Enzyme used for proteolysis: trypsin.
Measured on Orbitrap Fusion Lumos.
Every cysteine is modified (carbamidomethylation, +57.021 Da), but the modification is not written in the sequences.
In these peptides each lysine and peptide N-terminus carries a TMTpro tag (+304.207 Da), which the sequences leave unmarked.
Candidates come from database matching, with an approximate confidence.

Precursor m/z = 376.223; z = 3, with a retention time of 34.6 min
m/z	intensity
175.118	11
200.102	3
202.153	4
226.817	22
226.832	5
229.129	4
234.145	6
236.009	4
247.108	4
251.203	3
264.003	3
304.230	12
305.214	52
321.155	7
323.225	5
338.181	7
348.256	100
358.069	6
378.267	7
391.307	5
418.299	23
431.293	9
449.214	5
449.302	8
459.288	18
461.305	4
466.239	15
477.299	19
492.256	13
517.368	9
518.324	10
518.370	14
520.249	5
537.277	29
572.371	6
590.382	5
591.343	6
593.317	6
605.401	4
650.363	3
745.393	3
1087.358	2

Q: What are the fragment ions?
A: 175.118 is y1 +R | 338.181 is y2 +Y | 466.239 is y3 +Q | 537.277 is y4 +A | 650.363 is y5 +L | 477.299 is b2 +TA | 590.382 is b3 +L | 321.155 is y2-17 | 449.214 is y3-17 | 520.249 is y4-17 | 459.288 is b2-18 | 572.371 is b3-18 | 378.267 is a1 | 449.302 is a2 | 305.214 is whole tag

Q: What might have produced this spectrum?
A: TALAQYR
Estimated confidence: 99%
Competing matches: none

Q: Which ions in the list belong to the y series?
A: y1, y2, y3, y4 and y5.

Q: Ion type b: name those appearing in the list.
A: b2 and b3.

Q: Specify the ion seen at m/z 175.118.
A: m/z 175.118 is due to y1, that is, the last residue (R), charge 1+.